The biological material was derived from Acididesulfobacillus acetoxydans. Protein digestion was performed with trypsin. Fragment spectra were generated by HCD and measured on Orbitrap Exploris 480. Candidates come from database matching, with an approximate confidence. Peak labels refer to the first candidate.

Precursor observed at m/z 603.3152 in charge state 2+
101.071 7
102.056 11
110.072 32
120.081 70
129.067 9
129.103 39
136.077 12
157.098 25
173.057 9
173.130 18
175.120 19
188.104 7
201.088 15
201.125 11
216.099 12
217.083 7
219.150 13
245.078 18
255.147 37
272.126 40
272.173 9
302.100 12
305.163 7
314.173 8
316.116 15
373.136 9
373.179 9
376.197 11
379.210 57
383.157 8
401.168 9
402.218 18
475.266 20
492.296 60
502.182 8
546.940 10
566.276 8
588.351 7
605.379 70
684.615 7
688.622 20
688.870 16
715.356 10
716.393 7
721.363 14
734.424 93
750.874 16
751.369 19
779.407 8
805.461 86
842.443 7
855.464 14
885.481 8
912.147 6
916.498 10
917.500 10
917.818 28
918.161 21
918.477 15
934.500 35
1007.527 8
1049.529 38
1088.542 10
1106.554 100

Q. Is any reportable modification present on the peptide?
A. Nope.

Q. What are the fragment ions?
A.
1106.55 → y10
734.42 → y6
805.46 → y7
120.08 → Imm-F
605.38 → y5
492.30 → y4
379.21 → y3
272.13 → b3
129.10 → a2
1049.53 → y9
934.50 → y8
157.10 → b2
475.27 → y4-17
245.08 → DE internal
201.09 → EA internal
316.12 → DEA internal
302.10 → GDE internal
102.06 → Imm-E
917.50 → y8-18 isotope
916.50 → y8-18
1088.54 → y10-18
401.17 → b4
373.14 → GDEA internal
173.06 → GD internal
383.16 → b4-18
314.17 → AEL internal
588.35 → y5-17
217.08 → DE-28 internal
305.16 → y2-17

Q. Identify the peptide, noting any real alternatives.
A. VGDEAELLGRF
Estimated confidence: 99%

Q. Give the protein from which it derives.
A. MOSC domain (DEACI_2397, A0A8S0W8C3), residues 131 to 141.

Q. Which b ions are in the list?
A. b2, b3 and b4.

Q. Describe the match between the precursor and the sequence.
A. Against the calculated m/z of 603.3117, the error is +5.8 ppm.

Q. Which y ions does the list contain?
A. y3, y4, y5, y6, y7, y8, y9 and y10.